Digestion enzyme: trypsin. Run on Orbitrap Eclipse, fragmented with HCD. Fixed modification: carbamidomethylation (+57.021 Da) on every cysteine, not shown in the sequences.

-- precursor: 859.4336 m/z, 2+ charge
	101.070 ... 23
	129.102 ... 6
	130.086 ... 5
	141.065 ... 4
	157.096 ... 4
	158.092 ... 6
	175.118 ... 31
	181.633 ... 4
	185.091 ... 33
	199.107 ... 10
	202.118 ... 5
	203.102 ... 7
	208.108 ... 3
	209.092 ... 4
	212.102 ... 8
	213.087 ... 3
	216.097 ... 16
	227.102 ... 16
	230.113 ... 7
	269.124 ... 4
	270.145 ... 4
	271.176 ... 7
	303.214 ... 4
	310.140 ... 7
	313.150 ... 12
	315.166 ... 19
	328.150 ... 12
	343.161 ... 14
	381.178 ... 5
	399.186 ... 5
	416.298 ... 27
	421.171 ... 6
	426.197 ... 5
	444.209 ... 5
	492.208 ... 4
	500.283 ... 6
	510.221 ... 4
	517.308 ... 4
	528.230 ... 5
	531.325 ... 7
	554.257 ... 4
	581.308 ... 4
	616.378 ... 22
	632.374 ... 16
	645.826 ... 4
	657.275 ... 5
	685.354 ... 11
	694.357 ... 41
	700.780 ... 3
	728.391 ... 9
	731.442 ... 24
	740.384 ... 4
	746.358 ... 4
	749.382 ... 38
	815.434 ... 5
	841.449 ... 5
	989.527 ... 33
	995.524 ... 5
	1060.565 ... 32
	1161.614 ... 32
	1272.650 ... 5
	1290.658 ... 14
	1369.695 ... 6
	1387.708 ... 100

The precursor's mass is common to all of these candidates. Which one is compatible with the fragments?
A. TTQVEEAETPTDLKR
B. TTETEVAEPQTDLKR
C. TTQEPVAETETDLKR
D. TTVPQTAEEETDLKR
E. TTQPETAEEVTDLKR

E, that is, TTQPETAEEVTDLKR.

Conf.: 99%
Labelled peaks:
175.118	y1
303.214	y2
416.298	y3
531.325	y4
632.374	y5
731.442	y6
989.527	y8
1060.565	y9
1161.614	y10
581.308	y10++
1290.658	y11
645.826	y11++
1387.708	y12
694.357	y12++
203.102	b2
158.092	y1-NH3
1272.650	y11-H2O
1369.695	y12-H2O
685.354	y12-H2O++
749.382	y13-H2O++
185.091	b2-H2O
313.150	b3-H2O
199.107	int(PE-CO)
202.118	int(TQ-CO)
209.092	int(PE-H2O)
212.102	int(TQ-H2O)
227.102	int(PE)
230.113	int(TQ)
310.140	int(PET-H2O)
328.150	int(PET)
399.186	int(PETA)
528.230	int(PETAE)
657.275	int(PETAEE)
101.070	immonium Q